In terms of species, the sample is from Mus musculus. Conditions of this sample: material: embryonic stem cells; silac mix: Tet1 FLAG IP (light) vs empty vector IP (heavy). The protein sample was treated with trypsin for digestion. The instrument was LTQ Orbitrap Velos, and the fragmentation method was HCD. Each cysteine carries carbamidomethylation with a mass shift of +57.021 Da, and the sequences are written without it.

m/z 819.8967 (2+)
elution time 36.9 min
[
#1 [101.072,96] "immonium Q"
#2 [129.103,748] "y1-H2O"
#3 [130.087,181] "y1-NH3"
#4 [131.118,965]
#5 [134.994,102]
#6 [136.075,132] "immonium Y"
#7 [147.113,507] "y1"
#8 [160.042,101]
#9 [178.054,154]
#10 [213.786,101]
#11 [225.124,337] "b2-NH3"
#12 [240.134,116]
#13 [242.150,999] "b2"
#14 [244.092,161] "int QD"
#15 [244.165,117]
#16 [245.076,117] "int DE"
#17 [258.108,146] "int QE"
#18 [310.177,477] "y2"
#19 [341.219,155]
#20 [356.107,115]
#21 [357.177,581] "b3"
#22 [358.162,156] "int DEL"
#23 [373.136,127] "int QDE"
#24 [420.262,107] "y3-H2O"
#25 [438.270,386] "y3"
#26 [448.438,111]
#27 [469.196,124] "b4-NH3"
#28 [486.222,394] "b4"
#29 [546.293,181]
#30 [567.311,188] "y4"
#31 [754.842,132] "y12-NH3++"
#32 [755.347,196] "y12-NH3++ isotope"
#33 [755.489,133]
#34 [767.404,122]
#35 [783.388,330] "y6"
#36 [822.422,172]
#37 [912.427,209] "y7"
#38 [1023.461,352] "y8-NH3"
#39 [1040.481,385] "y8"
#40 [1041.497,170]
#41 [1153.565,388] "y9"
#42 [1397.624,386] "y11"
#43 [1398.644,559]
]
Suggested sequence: LQDELQESEEKYK
Probability correct: 0.99
Molecular formula: C70H111N17O28
Monoisotopic mass: 1637.7784 Da
Precursor error: +0.2 ppm
Share of listed intensity explained: 71%
Bonds covered: 10 of 12
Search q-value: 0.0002
Measured neutral mass: 1637.779 Da
Order taken from the database: L1-Q2, S8-E9